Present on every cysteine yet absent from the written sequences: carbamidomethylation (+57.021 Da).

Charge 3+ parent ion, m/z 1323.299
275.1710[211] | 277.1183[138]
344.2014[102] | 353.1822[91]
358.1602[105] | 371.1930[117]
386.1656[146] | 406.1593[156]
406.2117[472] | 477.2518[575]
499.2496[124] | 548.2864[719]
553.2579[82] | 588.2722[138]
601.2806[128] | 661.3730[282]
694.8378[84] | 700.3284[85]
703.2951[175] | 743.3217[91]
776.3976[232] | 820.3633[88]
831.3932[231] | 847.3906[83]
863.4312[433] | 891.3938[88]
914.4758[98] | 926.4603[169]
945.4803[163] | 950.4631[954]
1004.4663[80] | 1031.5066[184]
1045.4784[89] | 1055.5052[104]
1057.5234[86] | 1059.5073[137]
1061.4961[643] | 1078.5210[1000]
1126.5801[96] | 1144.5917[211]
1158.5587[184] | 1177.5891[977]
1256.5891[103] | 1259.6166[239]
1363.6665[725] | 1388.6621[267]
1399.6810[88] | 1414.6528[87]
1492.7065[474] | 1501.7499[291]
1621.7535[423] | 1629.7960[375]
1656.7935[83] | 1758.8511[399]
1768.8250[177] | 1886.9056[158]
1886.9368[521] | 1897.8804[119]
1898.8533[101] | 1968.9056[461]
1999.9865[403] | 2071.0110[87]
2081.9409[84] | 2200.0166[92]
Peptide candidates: {"MVIEDDKISLDELQEQIAEFEEWVQSSDIAAMQK": "99%"}
Backbone bonds with an ion: 28 of 33; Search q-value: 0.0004; Neutral mass: 3966.875 Da
Assignments: 275.1710 y2, 406.2117 y3, 477.2518 y4, 548.2864 y5, 661.3730 y6, 776.3976 y7, 863.4312 y8, 950.4631 y9, 1078.5210 y10, 1177.5891 y11, 1363.6665 y12, 1492.7065 y13, 1621.7535 y14, 1768.8250 y15, 1897.8804 y16, 1968.9056 y17, 344.2014 b3, 588.2722 b5, 703.2951 b6, 831.3932 b7, 1031.5066 b9, 1144.5917 b10, 1259.6166 b11, 1388.6621 b12, 694.8378 b12^2, 1501.7499 b13, 1629.7960 b14, 1758.8511 b15, 1886.9056 b16, 1999.9865 b17, 2071.0110 b18, 1061.4961 y10-17, 926.4603 b8-18, 1126.5801 b10-18, 277.1183 int. EF, 353.1822 int. ELQ-18, 358.1602 int. IED, 371.1930 int. ELQ, 386.1656 int. QEQ, 406.1593 int. EFE, 499.2496 int. LQEQ

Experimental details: The origin of the sample is Sordaria macrospora. Sample details: material: mycelium; medium: Sordaria Westergaard's medium with 50 nM biotin and 40 mg/L arginine; time: 4 days growth; treatment: biotin boost 10 µM, 30 min; extract: biotin affinity purification (Strep-Tactin). Digestion: trypsin. The spectra were recorded on Q Exactive HF. These are deconvoluted peaks, so an ion of higher charge, the precursor included, can appear at its 1+ m/z.